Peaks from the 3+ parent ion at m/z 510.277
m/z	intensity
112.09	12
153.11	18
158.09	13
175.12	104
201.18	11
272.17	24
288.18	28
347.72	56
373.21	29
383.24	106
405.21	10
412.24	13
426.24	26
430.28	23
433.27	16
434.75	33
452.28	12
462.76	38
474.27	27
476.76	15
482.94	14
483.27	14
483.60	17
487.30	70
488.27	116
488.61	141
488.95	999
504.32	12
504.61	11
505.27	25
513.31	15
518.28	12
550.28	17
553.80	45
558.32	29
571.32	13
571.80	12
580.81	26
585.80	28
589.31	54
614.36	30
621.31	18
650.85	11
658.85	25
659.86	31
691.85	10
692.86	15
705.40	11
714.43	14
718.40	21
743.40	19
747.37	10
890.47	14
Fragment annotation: imm. R-NH3 = 112.09, y1-NH3+ = 158.09, y1+ = 175.12, b2++ = 288.18, b4++ = 426.24, y4+ = 430.28, b5++ = 476.76, p-CH4SO+++ = 488.95, p-NH3+++ = 504.61, y5-CH4SO+ = 513.31, b6++ = 550.28, b2-NH3+ = 558.32, b7++ = 585.80, y6-CH4SO+ = 614.36, b8++ = 621.31, b3-NH3+ = 705.40, y7-CH4SO+ = 743.40, y8-CH4SO+ = 890.47
Peptide call: [+304.2054]-NRFETM[+15.9949]AALR, probability 0.90
Modifications: an iTRAQ 8-plex tag on the N-terminus and oxidation on M6 | Protein match: Carbamoyl phosphate synthase arginine-specific large chain (PHATRDRAFT_24195, B7GEG8) | Taxon: Phaeodactylum tricornutum

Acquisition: The sample is from Phaeodactylum tricornutum. The sample: material: cells. The protein sample was treated with trypsin for digestion. The instrument was LTQ Orbitrap Velos.